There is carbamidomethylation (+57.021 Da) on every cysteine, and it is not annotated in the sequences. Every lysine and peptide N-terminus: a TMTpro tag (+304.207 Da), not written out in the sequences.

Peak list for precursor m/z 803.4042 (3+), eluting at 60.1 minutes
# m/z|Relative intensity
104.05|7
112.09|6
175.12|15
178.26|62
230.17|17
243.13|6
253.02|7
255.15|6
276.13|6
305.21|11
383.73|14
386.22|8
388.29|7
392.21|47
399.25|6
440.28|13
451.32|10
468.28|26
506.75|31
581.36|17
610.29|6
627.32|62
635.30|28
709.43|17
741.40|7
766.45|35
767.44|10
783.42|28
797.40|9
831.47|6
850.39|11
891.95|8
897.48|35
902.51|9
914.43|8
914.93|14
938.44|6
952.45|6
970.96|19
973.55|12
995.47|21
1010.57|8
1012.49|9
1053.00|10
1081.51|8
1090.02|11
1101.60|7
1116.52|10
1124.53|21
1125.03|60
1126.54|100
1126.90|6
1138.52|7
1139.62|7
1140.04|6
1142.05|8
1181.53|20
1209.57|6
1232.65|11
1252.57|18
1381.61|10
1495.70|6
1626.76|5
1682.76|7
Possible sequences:
#1 YLQGMLEAGEGGDRPGSGGPR, 0.99
Elemental formula: C95[13C]7H163N29[15N]2O34S; Calculated mass: 2407.1875 Da; Matched intensity: 55%; Bonds covered: 12 of 20; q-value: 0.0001; Observed mass: 2407.191 Da
Ion assignments:
  627.32 y7
  392.21 y8++
  897.48 b5
  766.45 b4
  506.75 y11++
  783.42 y8
  635.30 y14++
  468.28 b1
  995.47 y11-NH3
  1181.53 y13-NH3
  970.96 y20++
  1252.57 y14-NH3
  709.43 b3
  581.36 b2
  175.12 y1
  914.93 y19++ isotope
  440.28 a1
  850.39 y18++
  305.21 cleaved tag
  1381.61 y15-NH3
  1012.49 y11
  797.40 parent-H2O+++
  386.22 y4
  914.43 y19++
  1010.57 b6
  1139.62 b7
  1682.76 y18-NH3
  104.05 M immonium
  243.13 int LE
  255.15 y2-NH3
  112.09 R-NH3 immonium
  938.44 y10-NH3
  610.29 y7-NH3

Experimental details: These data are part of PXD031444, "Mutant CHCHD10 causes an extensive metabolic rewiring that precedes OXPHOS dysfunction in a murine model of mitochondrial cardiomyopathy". Organism(s): Mus musculus. Conditions of this sample: material: heart. Digestion enzyme: trypsin. Run on Orbitrap Fusion Lumos, fragmented with HCD.